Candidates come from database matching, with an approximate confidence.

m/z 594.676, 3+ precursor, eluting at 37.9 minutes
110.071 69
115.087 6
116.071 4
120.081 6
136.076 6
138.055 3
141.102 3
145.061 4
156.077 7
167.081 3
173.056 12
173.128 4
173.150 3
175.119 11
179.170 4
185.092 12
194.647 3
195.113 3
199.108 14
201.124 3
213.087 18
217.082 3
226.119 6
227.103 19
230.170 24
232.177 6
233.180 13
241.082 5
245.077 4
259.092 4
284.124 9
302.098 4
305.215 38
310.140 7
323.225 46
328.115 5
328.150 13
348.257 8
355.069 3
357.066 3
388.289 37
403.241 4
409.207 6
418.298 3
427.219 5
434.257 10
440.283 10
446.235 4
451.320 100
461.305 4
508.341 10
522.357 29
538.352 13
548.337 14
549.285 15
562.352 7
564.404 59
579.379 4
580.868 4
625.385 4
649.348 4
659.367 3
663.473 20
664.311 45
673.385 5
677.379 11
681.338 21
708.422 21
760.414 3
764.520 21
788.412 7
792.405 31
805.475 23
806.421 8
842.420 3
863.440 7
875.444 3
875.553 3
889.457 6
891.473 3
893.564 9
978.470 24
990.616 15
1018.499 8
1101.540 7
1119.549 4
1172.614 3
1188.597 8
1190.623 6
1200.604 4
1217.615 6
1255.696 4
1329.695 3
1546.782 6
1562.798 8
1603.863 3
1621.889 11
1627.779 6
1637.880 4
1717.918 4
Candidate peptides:
  EDDK[TMTpro]PETVIK[TMTpro] [95%]
PTMs: a TMTpro tag on K4 and a TMTpro tag on K10 | Molecular formula: C66[13C]14H134N14[15N]4O26 | Intensity explained: 31% | Bonds covered: 7 of 9 | Protein's organism: Rattus norvegicus | Measured neutral mass: 1781.006 Da | Order not fixed by the main ion series: E1-D2, D3-K4
Fragment assignments:
451.320,y1
564.404,y2
663.473,y3
764.520,y4
893.564,y5
990.616,y6
245.077,b2
792.405,b4
889.457,b5
1018.499,b6
1119.549,b7
875.553,y5-H2O
1101.540,b7-H2O
1200.604,b8-H2O
217.082,a2
310.140,internal PET-H2O
328.150,internal PET
427.219,internal PETV
760.414,internal DDK[TMTpro]P
305.215,intact tag

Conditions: The sample was prepared from Rattus norvegicus. Experimental condition: material: hippocampus; time: young adult (8 weeks old at start); tmt mix: ethanol gavage and water gavage rats; fraction: 13. The sample was digested using trypsin. What were the spectra measured on? Q Exactive HF.